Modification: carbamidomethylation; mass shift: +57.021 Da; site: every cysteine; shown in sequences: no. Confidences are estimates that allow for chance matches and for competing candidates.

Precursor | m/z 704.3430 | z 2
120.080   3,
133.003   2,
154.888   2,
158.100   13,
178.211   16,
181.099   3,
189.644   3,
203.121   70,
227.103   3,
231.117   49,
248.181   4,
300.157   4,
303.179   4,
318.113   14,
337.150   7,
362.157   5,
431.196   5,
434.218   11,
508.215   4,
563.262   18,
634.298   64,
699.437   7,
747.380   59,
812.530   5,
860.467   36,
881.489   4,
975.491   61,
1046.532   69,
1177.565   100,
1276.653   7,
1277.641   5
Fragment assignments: 203.121 a2; 231.117 b2; 300.157 ADL internal; 303.179 y3; 318.113 MAD internal; 362.157 b3; 431.196 MADL internal; 434.218 y4; 563.262 y5; 634.298 y6; 747.380 y7; 860.467 y8; 975.491 y9; 1046.532 y10; 1177.565 y11
Likeliest peptide: MVMADLLAEMAGR
ID confidence: high, 99%
Lower-ranked matches: none close
Mods: none; Molecular formula: C58H102N16O18S3; Calculated monoisotopic mass: 1406.6720 Da; Explained intensity: 87%; Species: Trichoplusia ni; Measured neutral mass: 1406.671 Da

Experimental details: The study's record names Spodoptera frugiperda and Trichoplusia ni. Sample conditions: strain: High Five; material: cells; extract: tryptic peptides, high pH reversed-phase prefractionated; method: MaxQuant Andromeda peak list, HCD FTMS. Protease: trypsin. Charge deconvolution was applied to those fragments whose charge was readable.